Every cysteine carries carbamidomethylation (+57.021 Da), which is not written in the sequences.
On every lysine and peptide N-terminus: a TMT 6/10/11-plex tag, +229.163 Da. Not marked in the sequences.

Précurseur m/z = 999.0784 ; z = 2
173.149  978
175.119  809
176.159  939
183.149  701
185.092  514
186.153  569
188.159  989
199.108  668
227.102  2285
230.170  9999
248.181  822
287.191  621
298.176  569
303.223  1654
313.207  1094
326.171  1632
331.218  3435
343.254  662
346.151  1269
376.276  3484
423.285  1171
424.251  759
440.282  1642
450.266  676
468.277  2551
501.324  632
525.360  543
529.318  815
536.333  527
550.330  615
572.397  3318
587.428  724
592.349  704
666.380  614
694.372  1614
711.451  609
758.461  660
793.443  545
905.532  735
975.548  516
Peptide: THPEVISVFGEPVK
Confidence: 0.99
Mods: only the fixed ones
Molecular formula: C87[13C]8H151N19[15N]2O25
Theoretical neutral mass: 1996.1399 Da
Explained intensity: 62%
Backbone bonds with an ion: 8 of 13
Protein: Mitochondrial import inner membrane translocase subunit Tim21 (Timm21, Q5U2X7)
Fragment matches: 230.170: whole tag, 303.223: a1, 326.171: int. PEV, 331.218: b1, 376.276: y1, 440.282: a2, 450.266: b2-H2O, 468.277: b2, 572.397: y3, 666.380: a4, 694.372: b4, 758.461: y5, 793.443: b5, 905.532: y6, 975.548: b7-H2O

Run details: The analysed material came from Rattus norvegicus. Sample details: material: whole brain. Protein digestion was performed with trypsin. Mass spectrometer: Orbitrap Fusion. Fragmentation method: HCD.